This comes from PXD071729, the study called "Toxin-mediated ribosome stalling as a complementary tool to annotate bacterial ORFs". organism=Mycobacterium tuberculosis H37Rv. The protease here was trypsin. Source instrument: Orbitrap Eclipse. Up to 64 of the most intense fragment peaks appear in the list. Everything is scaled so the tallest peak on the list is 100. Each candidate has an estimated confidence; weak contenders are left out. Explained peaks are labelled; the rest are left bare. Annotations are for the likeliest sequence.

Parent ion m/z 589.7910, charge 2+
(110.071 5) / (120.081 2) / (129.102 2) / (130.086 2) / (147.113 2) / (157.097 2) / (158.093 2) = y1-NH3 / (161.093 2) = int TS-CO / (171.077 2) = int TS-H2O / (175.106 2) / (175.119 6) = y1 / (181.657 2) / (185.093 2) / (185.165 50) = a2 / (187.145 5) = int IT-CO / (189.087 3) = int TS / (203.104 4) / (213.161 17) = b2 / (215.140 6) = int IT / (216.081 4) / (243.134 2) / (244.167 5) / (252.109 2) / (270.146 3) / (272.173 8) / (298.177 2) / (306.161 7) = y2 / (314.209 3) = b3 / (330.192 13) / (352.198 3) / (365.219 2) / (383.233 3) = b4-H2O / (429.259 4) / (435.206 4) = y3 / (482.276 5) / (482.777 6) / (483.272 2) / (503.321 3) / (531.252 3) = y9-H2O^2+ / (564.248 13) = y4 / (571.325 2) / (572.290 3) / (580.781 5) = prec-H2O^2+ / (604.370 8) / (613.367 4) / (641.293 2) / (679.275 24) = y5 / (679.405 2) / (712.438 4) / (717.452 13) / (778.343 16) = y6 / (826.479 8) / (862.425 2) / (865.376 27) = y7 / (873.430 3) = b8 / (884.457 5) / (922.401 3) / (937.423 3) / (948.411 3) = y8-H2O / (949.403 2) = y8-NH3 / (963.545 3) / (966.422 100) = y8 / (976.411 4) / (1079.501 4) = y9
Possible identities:
1. VITSVDEEMR (99%)
Chemical formula: C48H83N13O19S; Source protein: DNA-directed RNA polymerase subunit beta' (rpoC, P9WGY7); Taxon: Mycobacterium tuberculosis; Precursor neutral mass: 1177.567 Da; Residues whose order the peaks leave open: none